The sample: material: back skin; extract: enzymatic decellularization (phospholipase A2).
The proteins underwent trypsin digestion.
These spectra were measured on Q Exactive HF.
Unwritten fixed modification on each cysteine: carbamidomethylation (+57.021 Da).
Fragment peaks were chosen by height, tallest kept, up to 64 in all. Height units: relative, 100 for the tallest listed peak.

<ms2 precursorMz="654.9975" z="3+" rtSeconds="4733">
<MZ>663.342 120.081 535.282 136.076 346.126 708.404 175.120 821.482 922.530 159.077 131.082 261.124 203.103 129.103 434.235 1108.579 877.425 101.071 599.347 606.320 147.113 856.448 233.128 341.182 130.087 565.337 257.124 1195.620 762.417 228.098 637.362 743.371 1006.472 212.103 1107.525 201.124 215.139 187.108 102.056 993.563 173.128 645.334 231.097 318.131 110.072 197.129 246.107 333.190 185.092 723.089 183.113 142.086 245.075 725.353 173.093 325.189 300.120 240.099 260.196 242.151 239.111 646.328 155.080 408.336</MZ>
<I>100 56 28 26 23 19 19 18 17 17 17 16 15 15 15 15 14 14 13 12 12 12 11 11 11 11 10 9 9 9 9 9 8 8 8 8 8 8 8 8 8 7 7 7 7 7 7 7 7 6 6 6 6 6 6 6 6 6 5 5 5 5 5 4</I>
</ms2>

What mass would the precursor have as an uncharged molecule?
Using (m/z − 1.00728) × 3, the mass is 1961.971 Da.

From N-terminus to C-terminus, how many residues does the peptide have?
The peptide is 19 residues long.

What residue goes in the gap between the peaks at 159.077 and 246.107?
The residue mass of serine (S) is 87.032, which matches the gap of 87.030.

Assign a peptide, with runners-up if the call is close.
* SASLQQQITEDVGATTSAR [confident, 99%]

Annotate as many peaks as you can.
175.120 -> y1, 333.190 -> y3, 434.235 -> y4, 535.282 -> y5, 606.320 -> y6, 663.342 -> y7, 762.417 -> y8, 877.425 -> y9, 1006.472 -> y10, 1107.525 -> y11, 159.077 -> b2, 246.107 -> b3, 743.371 -> b7, 856.448 -> b8, 645.334 -> y7-H2O, 646.328 -> y7-NH3, 228.098 -> b3-H2O, 341.182 -> b4-H2O, 725.353 -> b7-H2O, 131.082 -> a2, 346.126 -> internal-TED, 101.071 -> imm(Q), 102.056 -> imm(E)

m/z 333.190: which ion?
Ion y3 is the peak at m/z 333.190: the last 3 residues (SAR), charge 1+.

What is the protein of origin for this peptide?
Keratin, type I cytoskeletal 25 (Krt25, Q8VCW2), residues 274 to 292.